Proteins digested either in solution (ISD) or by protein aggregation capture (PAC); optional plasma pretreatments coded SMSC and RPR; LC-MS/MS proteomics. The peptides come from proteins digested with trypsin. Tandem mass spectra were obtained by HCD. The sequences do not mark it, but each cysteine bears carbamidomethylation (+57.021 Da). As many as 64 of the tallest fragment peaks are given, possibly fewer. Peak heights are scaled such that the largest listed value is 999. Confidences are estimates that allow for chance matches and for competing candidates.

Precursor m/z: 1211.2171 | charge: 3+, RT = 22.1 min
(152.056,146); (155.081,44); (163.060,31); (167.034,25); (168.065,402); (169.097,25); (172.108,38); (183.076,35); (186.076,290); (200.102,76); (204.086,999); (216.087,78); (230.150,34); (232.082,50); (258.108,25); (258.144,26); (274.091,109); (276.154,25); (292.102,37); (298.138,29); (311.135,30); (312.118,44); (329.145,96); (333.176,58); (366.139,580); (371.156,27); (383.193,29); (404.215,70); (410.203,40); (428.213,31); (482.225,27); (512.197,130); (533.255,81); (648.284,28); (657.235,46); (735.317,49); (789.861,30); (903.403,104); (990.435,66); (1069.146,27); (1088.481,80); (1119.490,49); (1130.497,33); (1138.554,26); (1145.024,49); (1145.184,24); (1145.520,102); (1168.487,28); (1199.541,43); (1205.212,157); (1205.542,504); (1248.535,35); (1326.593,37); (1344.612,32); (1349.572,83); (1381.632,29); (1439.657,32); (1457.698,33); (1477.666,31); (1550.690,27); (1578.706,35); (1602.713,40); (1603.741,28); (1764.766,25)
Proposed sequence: QAEVANQETKEDLPAENGETKTEESPASDEAGEK [99%]
Modifications: none; Mass error: +0.1 ppm; Bond coverage: 20 of 33; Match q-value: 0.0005; Precursor neutral mass: 3630.629 Da; Stretches of unproven order: Q1-A2, A5-E8, T9-D12, P14-N17, G18-E19, P26-A27, E33-K34
Ion assignments: 276.154 -> y2 | 333.176 -> y3 | 404.215 -> y4 | 533.255 -> y5 | 648.284 -> y6 | 735.317 -> y7 | 903.403 -> y9 | 990.435 -> y10 | 1119.490 -> y11 | 1248.535 -> y12 | 1349.572 -> y13 | 1477.666 -> y14 | 1578.706 -> y15 | 789.861 -> y15++ | 1764.766 -> y17 | 1088.481 -> y21++ | 1145.024 -> y22++ | 1381.632 -> y26++ | 1602.713 -> y30++ | 200.102 -> b2 | 329.145 -> b3 | 428.213 -> b4 | 258.144 -> y2-H2O | 183.076 -> b2-NH3 | 311.135 -> b3-H2O | 312.118 -> b3-NH3 | 410.203 -> b4-H2O | 482.225 -> b5-NH3 | 1326.593 -> b12-NH3 | 1439.657 -> b13-NH3 | 172.108 -> a2 | 1205.212 -> precursor-H2O+++ | 1205.542 -> precursor-NH3+++ | 258.108 -> int. EAG | 298.138 -> int. PAE | 371.156 -> int. PASD | 1145.520 -> y22++ iso1